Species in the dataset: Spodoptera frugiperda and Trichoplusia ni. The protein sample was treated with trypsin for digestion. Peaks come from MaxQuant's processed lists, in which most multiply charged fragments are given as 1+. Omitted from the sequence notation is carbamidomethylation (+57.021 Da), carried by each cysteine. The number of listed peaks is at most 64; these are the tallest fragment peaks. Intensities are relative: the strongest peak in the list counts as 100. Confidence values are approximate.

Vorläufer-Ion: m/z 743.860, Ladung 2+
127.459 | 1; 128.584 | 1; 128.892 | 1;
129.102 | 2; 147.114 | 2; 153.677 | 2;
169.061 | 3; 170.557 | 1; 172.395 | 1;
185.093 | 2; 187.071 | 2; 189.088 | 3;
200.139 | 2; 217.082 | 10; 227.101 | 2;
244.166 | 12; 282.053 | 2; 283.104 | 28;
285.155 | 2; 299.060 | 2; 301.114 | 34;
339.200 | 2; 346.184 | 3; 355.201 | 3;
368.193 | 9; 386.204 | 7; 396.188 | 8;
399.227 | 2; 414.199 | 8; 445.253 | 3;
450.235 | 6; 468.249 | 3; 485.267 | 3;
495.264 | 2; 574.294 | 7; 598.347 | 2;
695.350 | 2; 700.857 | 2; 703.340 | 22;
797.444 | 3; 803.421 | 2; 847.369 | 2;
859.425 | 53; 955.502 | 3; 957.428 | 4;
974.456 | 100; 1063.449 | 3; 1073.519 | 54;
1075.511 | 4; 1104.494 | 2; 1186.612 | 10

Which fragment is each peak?
y9 (974.456), y10 (1073.519), y8 (859.425), b3 (301.114), b3-H2O (283.104), y6 (703.340), y11 (1186.612), b4-H2O (396.188), b4 (414.199), y5 (574.294), a4 (386.204), y9-NH3 (957.428), y3 (346.184), b2-H2O (169.061), y4 (445.253), GNL internal (285.155), b5-H2O (495.264), b2 (187.071)

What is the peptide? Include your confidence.
EGNLVDGVEEVNGR
Assignment confidence: 99%
Lower-ranked matches: none close

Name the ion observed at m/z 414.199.
m/z 414.199 is due to b4, that is, the first 4 residues (EGNL), charge 1+.